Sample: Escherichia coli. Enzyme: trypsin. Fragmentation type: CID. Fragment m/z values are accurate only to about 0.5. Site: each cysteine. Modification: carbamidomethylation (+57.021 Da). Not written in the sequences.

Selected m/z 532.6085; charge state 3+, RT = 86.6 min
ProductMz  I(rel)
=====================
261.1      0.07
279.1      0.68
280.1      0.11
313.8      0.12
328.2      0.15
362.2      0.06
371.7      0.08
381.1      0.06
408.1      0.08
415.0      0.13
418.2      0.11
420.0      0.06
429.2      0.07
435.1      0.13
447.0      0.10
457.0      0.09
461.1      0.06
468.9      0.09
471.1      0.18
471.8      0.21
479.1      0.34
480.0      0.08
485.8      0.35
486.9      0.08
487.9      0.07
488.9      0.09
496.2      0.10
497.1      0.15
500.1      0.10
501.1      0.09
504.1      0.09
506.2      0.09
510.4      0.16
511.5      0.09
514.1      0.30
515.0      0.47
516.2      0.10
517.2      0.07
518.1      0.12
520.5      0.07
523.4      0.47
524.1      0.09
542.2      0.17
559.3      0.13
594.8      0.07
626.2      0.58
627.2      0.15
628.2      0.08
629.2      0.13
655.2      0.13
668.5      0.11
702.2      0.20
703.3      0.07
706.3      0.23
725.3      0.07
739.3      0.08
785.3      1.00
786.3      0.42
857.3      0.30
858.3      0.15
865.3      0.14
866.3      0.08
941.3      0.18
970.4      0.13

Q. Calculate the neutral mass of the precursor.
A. From (m/z − 1.00728) × 3 we get 1594.804 Da.

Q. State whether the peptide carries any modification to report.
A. The answer is yes: oxidation on M13.

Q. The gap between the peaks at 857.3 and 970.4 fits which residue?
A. The gap equals 113.1 and corresponds to leucine or isoleucine (L/I), which has a residue mass of 113.1.

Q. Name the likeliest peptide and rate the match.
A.
1. IAATNAISDIFAM[Oxidation]GGK - very strong

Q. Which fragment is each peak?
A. y3 at 261.1, y6++ at 313.8, b8++ at 371.7, y4 at 408.1, b9-H2O++ at 420.0, b9++ at 429.2, y5-H2O at 461.1, b5 or y9++ at 471.1, y5 at 479.1, y5 iso1 at 480.0, b10++ at 485.8, b6 at 542.2, b11++ at 559.3, b12++ at 594.8, y6 at 626.2, y6 iso1 at 627.2, b13++ at 668.5, y14++ at 706.3, y7 at 739.3, b9 at 857.3, b9 iso1 at 858.3, y9 at 941.3, b10 at 970.4

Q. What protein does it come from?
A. Selenide, water dikinase (selD, P66794), residues 83 to 98.

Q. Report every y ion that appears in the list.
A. y3, y4, y5, y6, y7, y9 and y14.